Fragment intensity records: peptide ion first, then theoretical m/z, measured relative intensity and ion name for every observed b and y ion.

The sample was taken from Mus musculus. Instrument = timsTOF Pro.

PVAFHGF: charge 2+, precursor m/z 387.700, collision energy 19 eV
360.167: 56 <y3>
415.234: 56 <b4>
507.235: 28 <y4>
552.293: 55 <b5>
578.272: 88 <y5>
677.341: 100 <y6>

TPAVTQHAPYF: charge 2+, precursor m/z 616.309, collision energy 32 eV
329.150: 55 <y2>
369.213: 47 <b4>
426.202: 100 <y3>
470.261: 37 <b5>
497.239: 44 <y4>
598.320: 20 <b6>
634.298: 32 <y5>
735.378: 46 <b7>
762.357: 29 <y6>
806.416: 31 <b8>
863.405: 9 <y7>
962.473: 40 <y8>
1033.510: 44 <y9>
1066.532: 38 <b10>

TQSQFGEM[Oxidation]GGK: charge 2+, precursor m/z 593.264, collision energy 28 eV
445.204: 100 <b4>
537.234: 51 <y5>
592.273: 58 <b5>
594.255: 67 <y6>
649.294: 55 <b6>
741.324: 14 <y7>
778.337: 14 <b7>
869.382: 96 <y8>
925.372: 63 <b8>
956.414: 82 <y9>

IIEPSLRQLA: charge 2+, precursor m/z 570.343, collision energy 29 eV
331.198: 5 <y3>
356.218: 29 <b3>
487.299: 11 <y4>
540.303: 8 <b5>
600.383: 9 <y5>
653.387: 17 <b6>
687.415: 10 <y6>
784.468: 100 <y7>
809.488: 15 <b7>
913.510: 64 <y8>
937.547: 8 <b8>
1026.594: 7 <y9>

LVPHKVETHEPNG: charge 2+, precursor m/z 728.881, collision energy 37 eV
447.271: 40 <b4>
553.237: 100 <y5>
654.284: 100 <y6>
674.435: 60 <b6>
783.327: 44 <y7>
882.395: 40 <y8>
1010.490: 68 <y9>
1041.584: 56 <b9>

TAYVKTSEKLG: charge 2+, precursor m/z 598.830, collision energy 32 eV
317.218: 35 <y3>
336.155: 100 <b3>
435.224: 21 <b4>
533.293: 76 <y5>
634.341: 30 <y6>
664.366: 30 <b6>
751.398: 18 <b7>
762.436: 70 <y7>
861.504: 30 <y8>
880.441: 42 <b8>
1008.536: 26 <b9>
1024.567: 36 <y9>

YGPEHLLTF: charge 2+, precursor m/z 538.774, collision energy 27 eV
380.218: 27 <y3>
447.187: 38 <b4>
493.302: 24 <y4>
584.246: 72 <b5>
630.361: 26 <y5>
697.330: 100 <b6>
759.404: 24 <y6>
810.414: 89 <b7>
856.456: 42 <y7>
911.462: 58 <b8>
913.478: 45 <y8>

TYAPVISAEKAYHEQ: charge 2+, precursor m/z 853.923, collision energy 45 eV
336.155: 100 <b3>
413.178: 59 <y3>
433.208: 88 <b4>
532.277: 87 <b5>
576.241: 66 <y4>
645.361: 53 <b6>
647.278: 54 <y5>
775.373: 27 <y6>
904.416: 79 <y7>
932.472: 21 <b9>
975.453: 77 <y8>
1062.485: 71 <y9>

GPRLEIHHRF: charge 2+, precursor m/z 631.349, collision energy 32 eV
424.267: 48 <b4>
459.246: 100 <y3>
553.309: 82 <b5>
596.305: 92 <y4>
666.393: 30 <b6>
709.389: 73 <y5>
803.452: 59 <b7>
838.432: 63 <y6>
940.511: 30 <b8>
951.516: 31 <y7>

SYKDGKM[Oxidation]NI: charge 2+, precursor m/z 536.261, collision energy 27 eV
494.225: 56 <b4>
551.246: 100 <b5>
578.297: 65 <y5>
679.341: 50 <b6>
693.324: 67 <y6>
821.419: 98 <y7>
826.376: 46 <b7>